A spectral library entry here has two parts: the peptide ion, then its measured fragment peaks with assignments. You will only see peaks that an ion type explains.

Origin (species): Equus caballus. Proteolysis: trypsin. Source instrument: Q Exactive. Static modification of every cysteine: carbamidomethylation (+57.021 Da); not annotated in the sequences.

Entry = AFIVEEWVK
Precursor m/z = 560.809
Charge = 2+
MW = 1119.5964
# m/z	intensity	assignment
102.0557	4	E immonium
120.0813	100	F immonium
129.1027	20	y1-H2O
130.0868	8	y1-NH3
147.1132	17	y1
159.0921	30	W immonium
191.1184	72	a2
219.1133	33	b2
246.1819	9	y2
332.1981	4	b3
342.2035	4	internal-IVE
358.1614	14	internal-VEE
432.2622	11	y3
445.1731	9	internal-EEW
471.2465	4	internal-IVEE
544.2417	9	internal-VEEW
690.3483	16	y5
789.4170	21	y6
902.4977	11	y7
Confidence: 0.99

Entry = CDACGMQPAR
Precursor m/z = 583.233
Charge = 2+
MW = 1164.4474
# m/z	intensity	assignment
133.0434	54	a1
175.1195	41	y1
248.0710	20	a2
276.0657	100	b2
326.1834	36	y3-NH3
343.2102	66	y3
347.1027	51	b3
349.1002	16	internal-CGM
602.3082	16	y5
659.3293	82	y6
819.3629	50	y7
890.3993	56	y8
1005.4272	18	y9
Confidence: 0.99